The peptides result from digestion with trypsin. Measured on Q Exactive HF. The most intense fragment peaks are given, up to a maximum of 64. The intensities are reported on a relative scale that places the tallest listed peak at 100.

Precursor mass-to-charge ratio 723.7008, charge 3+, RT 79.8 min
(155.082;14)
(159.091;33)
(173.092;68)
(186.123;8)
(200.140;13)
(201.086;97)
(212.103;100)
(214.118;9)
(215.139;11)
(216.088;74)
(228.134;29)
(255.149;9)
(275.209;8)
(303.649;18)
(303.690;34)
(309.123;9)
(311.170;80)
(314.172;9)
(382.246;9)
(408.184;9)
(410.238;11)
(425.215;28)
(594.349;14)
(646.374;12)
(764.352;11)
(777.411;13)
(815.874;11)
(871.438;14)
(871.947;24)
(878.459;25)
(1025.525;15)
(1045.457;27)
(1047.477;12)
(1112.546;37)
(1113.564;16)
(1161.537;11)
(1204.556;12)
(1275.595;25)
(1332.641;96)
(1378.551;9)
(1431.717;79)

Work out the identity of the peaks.
275.209 (y2 +KK) | 646.374 (y5 +EEI) | 777.411 (y6 +M) | 878.459 (y7 +T) | 1025.525 (y8 +F) | 1112.546 (y9 +S) | 1332.641 (y11 +GY) | 1431.717 (y12 +V) | 871.438 (y15++ +PNV) | 201.086 (b2 +AE) | 314.172 (b3 +I) | 173.092 (a2) | 186.123 (int. NV-CO) | 212.103 (int. NP) | 214.118 (int. NV) | 228.134 (int. IN) | 311.170 (int. PNV) | 410.238 (int. PNVV) | 871.947 (y15++ isotope)

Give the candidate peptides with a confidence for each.
AEINPNVVGYSFTMEEIKK (high)